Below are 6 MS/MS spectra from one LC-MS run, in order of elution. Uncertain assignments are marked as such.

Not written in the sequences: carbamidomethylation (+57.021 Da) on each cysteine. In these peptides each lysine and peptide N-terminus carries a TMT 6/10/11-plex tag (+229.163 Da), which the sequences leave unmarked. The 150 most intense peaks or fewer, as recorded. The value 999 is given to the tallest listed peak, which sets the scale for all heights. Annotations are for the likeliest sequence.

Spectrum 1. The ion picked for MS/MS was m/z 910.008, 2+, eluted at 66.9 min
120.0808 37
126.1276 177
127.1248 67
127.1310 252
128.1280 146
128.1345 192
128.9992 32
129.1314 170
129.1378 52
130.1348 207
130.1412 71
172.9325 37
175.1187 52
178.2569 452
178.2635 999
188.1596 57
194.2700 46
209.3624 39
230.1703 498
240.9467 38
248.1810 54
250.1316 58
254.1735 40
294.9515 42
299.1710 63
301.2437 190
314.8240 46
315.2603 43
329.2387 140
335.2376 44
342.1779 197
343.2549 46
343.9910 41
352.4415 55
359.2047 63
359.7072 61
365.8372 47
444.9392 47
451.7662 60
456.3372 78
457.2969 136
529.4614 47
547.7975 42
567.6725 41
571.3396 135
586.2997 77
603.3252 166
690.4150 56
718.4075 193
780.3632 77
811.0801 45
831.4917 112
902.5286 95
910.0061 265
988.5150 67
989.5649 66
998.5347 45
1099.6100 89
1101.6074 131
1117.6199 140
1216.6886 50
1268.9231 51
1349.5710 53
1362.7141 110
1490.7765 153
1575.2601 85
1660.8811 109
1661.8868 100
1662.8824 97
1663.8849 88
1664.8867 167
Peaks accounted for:
120.0808	imm F
126.1276	reporter ion
127.1248	reporter ion
127.1310	reporter ion
128.1280	reporter ion
128.1345	reporter ion
129.1314	reporter ion
129.1378	reporter ion
130.1348	reporter ion
130.1412	reporter ion
175.1187	y1
230.1703	whole tag
301.2437	a1
329.2387	b1
342.1779	y3-17
359.2047	y3
457.2969	b2
571.3396	b3
586.2997	y5-17
603.3252	y5
690.4150	a4
718.4075	b4
831.4917	b5
902.5286	b6
910.0061	p(2+)
988.5150	y9
989.5649	b7
1099.6100	b8-18
1101.6074	y10
1117.6199	b8
1216.6886	b9
1362.7141	y12
1490.7765	y13
Top candidate: VQNFLASQVPFPSR [99%]

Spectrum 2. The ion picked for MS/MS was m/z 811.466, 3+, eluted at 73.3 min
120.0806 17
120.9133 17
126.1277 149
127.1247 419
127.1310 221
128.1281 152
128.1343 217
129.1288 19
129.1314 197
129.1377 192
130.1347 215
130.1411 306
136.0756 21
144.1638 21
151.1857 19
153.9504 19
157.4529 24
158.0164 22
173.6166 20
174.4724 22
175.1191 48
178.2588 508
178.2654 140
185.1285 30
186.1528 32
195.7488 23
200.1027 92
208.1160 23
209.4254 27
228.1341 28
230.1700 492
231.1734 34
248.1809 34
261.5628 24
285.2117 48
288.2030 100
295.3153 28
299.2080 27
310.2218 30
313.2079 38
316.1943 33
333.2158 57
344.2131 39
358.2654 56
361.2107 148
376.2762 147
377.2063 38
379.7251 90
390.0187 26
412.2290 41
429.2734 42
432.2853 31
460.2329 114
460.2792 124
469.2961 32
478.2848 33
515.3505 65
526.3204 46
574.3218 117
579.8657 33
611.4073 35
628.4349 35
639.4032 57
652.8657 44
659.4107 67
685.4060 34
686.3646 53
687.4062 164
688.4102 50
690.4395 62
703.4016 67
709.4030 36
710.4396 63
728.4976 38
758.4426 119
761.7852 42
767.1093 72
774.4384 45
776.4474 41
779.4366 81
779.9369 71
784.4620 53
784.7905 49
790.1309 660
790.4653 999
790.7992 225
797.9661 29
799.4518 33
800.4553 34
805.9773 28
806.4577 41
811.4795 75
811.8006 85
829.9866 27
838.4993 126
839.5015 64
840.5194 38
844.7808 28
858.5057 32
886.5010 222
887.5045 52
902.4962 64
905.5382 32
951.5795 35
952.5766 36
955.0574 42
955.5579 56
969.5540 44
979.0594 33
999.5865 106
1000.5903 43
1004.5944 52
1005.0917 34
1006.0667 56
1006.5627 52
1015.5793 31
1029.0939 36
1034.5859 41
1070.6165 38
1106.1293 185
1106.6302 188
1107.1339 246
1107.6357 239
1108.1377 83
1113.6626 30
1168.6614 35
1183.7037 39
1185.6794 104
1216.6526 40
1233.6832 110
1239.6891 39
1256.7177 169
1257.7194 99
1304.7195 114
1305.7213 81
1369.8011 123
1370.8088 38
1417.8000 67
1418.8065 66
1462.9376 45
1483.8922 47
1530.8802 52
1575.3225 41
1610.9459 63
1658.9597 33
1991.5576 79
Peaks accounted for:
126.1277	reporter ion
127.1247	reporter ion
127.1310	reporter ion
128.1281	reporter ion
128.1343	reporter ion
129.1288	reporter ion
129.1314	reporter ion
129.1377	reporter ion
130.1347	reporter ion
130.1411	reporter ion
230.1700	whole tag
231.1734	whole tag 13C
358.2654	y1-18
376.2762	y1
377.2063	b1
469.2961	b3-64
515.3505	y2-17
526.3204	b4-64
628.4349	y3-17
639.4032	b5-64
652.8657	y9(2+)
703.4016	b5
709.4030	y10(2+)
710.4396	b6-64
774.4384	b6
790.1309	p-64(3+)
790.4653	p-64(3+) 13C
790.7992	p-64(3+) 13C2
838.4993	b7-64
839.5015	b7-64 13C
902.4962	b7
905.5382	y5
951.5795	b8-64
952.5766	b8-64 13C
979.0594	y16(2+)
1015.5793	b8
1034.5859	y6
1216.6526	y8-17
1233.6832	y8
1304.7195	y9
1305.7213	y9 13C
1417.8000	y10
1418.8065	y10 13C
1530.8802	y11
1658.9597	y12
Top candidate: M(ox)VGGIAQIIAAQEEMLRK [85%]

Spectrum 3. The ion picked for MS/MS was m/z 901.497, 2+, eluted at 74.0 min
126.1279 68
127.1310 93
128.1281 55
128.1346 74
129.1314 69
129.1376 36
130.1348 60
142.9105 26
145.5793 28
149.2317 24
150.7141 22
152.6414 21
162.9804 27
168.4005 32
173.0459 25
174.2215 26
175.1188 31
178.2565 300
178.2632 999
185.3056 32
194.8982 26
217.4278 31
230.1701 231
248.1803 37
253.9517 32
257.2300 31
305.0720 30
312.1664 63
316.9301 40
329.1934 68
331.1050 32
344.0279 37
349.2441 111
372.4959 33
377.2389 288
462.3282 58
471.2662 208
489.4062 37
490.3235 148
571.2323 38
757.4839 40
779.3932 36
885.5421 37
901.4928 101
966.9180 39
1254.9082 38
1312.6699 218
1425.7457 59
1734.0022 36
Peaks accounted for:
126.1279	reporter ion
127.1310	reporter ion
128.1281	reporter ion
128.1346	reporter ion
129.1314	reporter ion
129.1376	reporter ion
130.1348	reporter ion
175.1188	y1
230.1701	whole tag
312.1664	y3-17
329.1934	y3
349.2441	a1
377.2389	b1
462.3282	a2
471.2662	y5
490.3235	b2
757.4839	b5
885.5421	b6
901.4928	p(2+)
1312.6699	y13
1425.7457	y14
Top candidate: FIPGLQMLSDAAPGR [99%]

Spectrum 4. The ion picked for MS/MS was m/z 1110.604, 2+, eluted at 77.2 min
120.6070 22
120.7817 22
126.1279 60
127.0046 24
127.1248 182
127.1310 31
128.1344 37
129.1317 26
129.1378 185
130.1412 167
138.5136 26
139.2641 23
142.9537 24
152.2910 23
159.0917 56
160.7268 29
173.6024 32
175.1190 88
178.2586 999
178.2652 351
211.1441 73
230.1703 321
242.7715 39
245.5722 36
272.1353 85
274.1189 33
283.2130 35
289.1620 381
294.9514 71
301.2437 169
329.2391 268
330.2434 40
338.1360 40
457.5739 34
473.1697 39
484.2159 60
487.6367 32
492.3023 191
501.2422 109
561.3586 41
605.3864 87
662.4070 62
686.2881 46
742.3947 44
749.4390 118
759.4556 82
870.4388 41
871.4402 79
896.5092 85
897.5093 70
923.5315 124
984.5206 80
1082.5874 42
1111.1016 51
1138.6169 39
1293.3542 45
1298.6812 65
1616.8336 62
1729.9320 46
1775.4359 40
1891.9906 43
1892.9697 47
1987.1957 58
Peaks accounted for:
126.1279	reporter ion
127.1248	reporter ion
127.1310	reporter ion
128.1344	reporter ion
129.1317	reporter ion
129.1378	reporter ion
130.1412	reporter ion
159.0917	imm W
175.1190	y1
230.1703	whole tag
272.1353	y2-17
289.1620	y2
301.2437	a1
329.2391	b1
330.2434	b1 13C
484.2159	y4-17
492.3023	b2
501.2422	y4
605.3864	b3
662.4070	b4
749.4390	b5
896.5092	b6
897.5093	b6 13C
923.5315	y8
1082.5874	b7
1138.6169	y10
Top candidate: VYIGSFWSQPLLVPDNR [99%]

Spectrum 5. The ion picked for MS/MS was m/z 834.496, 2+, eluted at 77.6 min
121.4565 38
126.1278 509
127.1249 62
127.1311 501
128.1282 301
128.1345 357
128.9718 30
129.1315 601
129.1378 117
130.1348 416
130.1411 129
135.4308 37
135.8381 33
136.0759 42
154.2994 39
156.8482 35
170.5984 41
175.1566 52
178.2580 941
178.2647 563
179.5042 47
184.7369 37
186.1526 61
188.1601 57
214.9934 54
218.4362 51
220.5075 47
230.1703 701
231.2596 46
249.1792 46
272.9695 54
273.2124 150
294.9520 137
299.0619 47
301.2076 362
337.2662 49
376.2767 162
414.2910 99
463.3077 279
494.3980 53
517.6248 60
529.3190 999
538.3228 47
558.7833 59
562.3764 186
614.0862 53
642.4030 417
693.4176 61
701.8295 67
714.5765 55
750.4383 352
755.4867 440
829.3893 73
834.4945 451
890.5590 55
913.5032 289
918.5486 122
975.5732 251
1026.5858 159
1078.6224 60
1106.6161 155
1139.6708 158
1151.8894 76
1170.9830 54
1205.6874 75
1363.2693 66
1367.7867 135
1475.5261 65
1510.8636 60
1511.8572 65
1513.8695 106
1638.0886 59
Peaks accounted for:
126.1278	reporter ion
127.1249	reporter ion
127.1311	reporter ion
128.1282	reporter ion
128.1345	reporter ion
129.1315	reporter ion
129.1378	reporter ion
130.1348	reporter ion
130.1411	reporter ion
136.0759	imm Y
230.1703	whole tag
273.2124	a1
301.2076	b1
376.2767	y1
414.2910	b2
463.3077	y2
529.3190	b3
562.3764	y3
642.4030	b4
693.4176	y4
750.4383	y5
755.4867	b5
834.4945	p(2+)
890.5590	a6
913.5032	y6
918.5486	b6
975.5732	b7
1026.5858	y7
1078.6224	a8
1106.6161	b8
1139.6708	y8
1205.6874	b9
1367.7867	y10
Top candidate: ALDLLYGMVSK [99%]

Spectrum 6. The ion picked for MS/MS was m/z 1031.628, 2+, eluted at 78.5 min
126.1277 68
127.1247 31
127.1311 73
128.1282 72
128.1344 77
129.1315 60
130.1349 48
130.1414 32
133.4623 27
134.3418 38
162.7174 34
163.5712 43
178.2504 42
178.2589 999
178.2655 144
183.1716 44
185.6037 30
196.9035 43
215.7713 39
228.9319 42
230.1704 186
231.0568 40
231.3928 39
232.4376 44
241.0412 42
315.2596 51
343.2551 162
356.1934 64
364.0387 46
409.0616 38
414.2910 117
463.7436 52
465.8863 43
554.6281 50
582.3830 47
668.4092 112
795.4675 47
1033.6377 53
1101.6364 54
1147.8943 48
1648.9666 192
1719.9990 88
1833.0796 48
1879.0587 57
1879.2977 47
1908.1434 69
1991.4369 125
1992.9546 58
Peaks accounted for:
126.1277	reporter ion
127.1247	reporter ion
127.1311	reporter ion
128.1282	reporter ion
128.1344	reporter ion
129.1315	reporter ion
130.1349	reporter ion
130.1414	reporter ion
230.1704	whole tag
315.2596	a1
343.2551	b1
356.1934	y3-17
414.2910	b2
582.3830	b4
668.4092	y6
1648.9666	y16
1719.9990	y17
Top candidate: LAPAVLLSGLTEVPVPTR [60%]

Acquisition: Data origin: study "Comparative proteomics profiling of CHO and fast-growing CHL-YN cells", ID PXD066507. organism=Cricetulus griseus. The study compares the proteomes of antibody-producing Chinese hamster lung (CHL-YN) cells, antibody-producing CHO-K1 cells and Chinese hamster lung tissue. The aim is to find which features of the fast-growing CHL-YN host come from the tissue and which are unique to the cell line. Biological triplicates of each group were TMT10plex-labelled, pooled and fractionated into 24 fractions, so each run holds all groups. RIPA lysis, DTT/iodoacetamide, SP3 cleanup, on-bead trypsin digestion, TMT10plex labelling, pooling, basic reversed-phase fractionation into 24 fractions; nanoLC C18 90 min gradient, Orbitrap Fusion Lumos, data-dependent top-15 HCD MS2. The sample: tmt channels: CHO-K1-IgG cells, CHL-YN-IgG cells, lung tissue (triplicates); fraction: 23. The enzyme used for digestion was trypsin. Acquisition: HCD on Orbitrap Fusion Lumos.